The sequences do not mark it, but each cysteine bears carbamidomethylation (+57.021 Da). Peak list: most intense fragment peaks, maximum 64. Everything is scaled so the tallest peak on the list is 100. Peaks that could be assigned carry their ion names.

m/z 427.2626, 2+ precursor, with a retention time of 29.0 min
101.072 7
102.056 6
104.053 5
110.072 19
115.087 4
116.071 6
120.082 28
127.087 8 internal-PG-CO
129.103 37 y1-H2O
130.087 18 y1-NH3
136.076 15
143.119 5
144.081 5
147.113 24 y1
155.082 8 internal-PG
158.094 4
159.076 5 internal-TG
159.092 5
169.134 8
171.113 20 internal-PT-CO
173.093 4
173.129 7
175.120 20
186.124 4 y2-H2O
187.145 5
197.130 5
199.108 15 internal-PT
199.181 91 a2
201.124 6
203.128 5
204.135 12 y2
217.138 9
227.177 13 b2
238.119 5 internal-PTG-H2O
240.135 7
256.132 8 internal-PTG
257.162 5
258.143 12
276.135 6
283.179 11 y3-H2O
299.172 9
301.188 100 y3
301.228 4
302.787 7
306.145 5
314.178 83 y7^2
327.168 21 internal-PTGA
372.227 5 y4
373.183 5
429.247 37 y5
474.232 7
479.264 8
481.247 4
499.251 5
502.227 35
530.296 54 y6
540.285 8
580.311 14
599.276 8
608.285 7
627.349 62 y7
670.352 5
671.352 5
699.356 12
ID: LIPTGAPGK
Assignment confidence: 99%
Next best: none
Elemental formula: C39H68N10O11
Precursor mass error: +4.4 ppm
Matched intensity: 65%
Cleavages seen: 7 of 8
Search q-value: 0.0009
From protein: non-specific serine/threonine protein kinase (Tnik, A0A0G2K490)
Position in protein: 863-871
Organism: Rattus norvegicus
Observed mass: 852.511 Da
Residues the ladder does not order: none

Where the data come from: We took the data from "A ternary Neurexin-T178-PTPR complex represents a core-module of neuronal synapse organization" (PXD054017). Organisms in this study: Mus musculus and Rattus norvegicus. Proteins were cut into peptides with trypsin. The data were collected using HCD fragmentation.